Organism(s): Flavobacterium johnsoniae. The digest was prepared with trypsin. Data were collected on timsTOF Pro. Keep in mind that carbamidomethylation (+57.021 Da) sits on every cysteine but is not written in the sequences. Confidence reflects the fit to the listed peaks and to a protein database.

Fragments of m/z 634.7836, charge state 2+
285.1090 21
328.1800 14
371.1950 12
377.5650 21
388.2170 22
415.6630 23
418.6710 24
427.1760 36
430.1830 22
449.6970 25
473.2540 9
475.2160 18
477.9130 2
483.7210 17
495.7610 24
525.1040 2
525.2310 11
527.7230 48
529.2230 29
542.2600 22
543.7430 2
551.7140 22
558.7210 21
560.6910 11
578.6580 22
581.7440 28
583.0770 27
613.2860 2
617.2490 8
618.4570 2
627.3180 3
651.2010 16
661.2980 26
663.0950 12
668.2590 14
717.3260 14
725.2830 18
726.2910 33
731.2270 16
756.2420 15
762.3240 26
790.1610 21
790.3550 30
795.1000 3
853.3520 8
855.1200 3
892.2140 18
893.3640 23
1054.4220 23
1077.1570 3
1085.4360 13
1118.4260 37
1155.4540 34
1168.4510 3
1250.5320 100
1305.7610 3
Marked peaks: [(668.2590, "y6"), (725.2830, "y7"), (853.3520, "y8"), (427.1760, "y8^2"), (1054.4220, "y10"), (527.7230, "y10^2"), (1155.4540, "y11"), (418.6710, "y8-NH3^2")]
ID: ITNSQGDM(ox)GSSR - 0.90
Modifications: oxidation on M8; Formula: C47H81N17O22S; Theoretical neutral mass: 1267.5463 Da; Intensity explained: 19%; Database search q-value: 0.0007; Residues whose order the peaks leave open: N3-S4, D7-R12